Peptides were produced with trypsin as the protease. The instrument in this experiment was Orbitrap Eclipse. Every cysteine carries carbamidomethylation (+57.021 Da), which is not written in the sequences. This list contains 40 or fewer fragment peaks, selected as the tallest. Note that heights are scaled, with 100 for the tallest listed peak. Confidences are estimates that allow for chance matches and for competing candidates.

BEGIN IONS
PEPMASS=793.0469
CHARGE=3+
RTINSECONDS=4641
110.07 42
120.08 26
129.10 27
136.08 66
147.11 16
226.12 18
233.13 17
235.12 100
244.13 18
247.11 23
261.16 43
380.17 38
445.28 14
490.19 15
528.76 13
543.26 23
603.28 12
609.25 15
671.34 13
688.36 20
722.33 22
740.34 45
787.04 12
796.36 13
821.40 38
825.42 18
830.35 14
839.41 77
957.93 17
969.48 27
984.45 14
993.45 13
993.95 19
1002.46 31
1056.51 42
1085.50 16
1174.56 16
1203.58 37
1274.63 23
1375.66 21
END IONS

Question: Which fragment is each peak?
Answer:
110.07 imm H
120.08 imm F
129.10 y1-H2O+
136.08 imm Y
147.11 y1+
235.12 b2+
244.13 y2-NH3+
261.16 y2+
380.17 b3-H2O+
445.28 y4+
490.19 internal PYGGD
528.76 y10++
543.26 b10-H2O++
603.28 internal PYGGDL
609.25 b6-H2O+
671.34 y6-NH3+
688.36 y6+
722.33 b7-H2O+
740.34 b7+
787.04 precursor-H2O+++
821.40 b8-H2O+
825.42 y7+
839.41 b8+
957.93 b18-H2O++
969.48 y9+
984.45 b9-H2O+
993.45 b19-H2O++
993.95 b19-NH3++
1002.46 b9+
1056.51 y10+
1085.50 b10-H2O+
1174.56 b11+
1203.58 y11+
1274.63 y12+
1375.66 y13+

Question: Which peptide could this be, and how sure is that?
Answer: HPYGGDLVYTAFSGSHQDAINK (99%)

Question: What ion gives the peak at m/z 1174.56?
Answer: The ion b11+ gives the peak at m/z 1174.56; it corresponds to the first 11 residues (HPYGGDLVYTA), charge 1+.

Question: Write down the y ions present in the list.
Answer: y1, y2, y4, y6, y7, y9, y10, y11, y12 and y13.

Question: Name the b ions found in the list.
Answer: b2, b7, b8, b9 and b11.